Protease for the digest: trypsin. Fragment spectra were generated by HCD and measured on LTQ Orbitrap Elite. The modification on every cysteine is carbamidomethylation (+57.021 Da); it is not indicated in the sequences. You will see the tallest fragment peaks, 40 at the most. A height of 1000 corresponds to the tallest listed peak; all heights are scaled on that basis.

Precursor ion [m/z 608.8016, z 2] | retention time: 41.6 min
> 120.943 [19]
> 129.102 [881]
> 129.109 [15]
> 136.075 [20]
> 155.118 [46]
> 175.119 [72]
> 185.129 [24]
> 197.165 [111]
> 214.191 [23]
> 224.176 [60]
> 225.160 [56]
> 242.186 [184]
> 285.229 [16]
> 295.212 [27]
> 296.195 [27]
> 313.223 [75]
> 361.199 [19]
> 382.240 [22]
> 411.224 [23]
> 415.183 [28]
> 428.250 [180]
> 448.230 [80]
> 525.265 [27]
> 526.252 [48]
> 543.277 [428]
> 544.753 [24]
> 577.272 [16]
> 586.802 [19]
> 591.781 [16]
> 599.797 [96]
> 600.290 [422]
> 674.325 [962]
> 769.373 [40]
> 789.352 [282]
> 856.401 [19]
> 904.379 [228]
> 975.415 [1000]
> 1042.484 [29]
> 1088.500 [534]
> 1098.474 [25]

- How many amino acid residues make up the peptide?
  10 residues in total.

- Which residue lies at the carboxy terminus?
  Arginine, i.e. R.

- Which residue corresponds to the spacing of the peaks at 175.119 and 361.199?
  Observed 186.080, residue mass 186.079, matched to tryptophan (W).

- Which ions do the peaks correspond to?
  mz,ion
975.415,y8
674.325,y5
1088.500,y9
543.277,b5
600.290,p-NH3^2
789.352,y6
904.379,y7
242.186,b2
428.250,b4
599.797,p-H2O^2
448.230,y3
313.223,b3
175.119,y1
224.176,b2-H2O
225.160,b2-NH3
526.252,b5-NH3
769.373,b7
1042.484,b9
415.183,internal LADD
296.195,b3-NH3
525.265,b5-H2O
295.212,b3-H2O
185.129,internal LA
544.753,y9^2
214.191,a2
411.224,b4-NH3
856.401,b8
361.199,y2
577.272,y4
285.229,a3

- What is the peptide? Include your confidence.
  KLADDPESWR, secure